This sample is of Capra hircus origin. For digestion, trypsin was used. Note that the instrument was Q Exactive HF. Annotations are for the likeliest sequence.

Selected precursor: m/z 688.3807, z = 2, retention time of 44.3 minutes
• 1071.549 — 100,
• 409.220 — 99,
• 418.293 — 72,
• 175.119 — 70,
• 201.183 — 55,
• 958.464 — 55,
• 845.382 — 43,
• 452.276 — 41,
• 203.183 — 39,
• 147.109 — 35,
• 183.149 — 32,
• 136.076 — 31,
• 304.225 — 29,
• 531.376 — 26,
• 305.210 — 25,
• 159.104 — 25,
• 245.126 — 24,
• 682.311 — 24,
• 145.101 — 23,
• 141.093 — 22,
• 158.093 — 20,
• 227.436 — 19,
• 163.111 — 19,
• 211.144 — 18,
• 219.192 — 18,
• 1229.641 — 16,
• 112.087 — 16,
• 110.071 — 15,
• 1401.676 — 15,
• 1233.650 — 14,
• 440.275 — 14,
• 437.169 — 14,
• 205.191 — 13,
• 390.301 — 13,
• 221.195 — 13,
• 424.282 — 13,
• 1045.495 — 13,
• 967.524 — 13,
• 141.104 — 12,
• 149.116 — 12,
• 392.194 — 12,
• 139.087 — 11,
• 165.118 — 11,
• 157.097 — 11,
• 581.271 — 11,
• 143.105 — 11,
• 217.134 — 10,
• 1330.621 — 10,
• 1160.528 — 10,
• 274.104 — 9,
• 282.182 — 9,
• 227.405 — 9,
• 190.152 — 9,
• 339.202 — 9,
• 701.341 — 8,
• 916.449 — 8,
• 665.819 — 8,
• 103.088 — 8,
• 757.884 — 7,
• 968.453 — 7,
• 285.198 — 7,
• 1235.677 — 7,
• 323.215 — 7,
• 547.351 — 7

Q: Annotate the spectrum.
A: 175.119 -> y1, 409.220 -> y3, 581.271 -> y5, 682.311 -> y6, 845.382 -> y7, 958.464 -> y8, 418.293 -> b1, 531.376 -> b2, 967.524 -> b6, 158.093 -> y1-NH3, 245.126 -> y2-NH3, 392.194 -> y3-NH3, 390.301 -> a1, 274.104 -> int. TGD, 437.169 -> int. YTGD, 112.087 -> imm(R-NH3), 136.076 -> imm(Y), 305.210 -> intact tag

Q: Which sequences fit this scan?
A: (+304.21)-LLYTGDFSR
Assignment confidence: 99%

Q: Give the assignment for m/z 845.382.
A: At m/z 845.382 the ion is y7, which denotes the last 7 residues (YTGDFSR), charge 1+.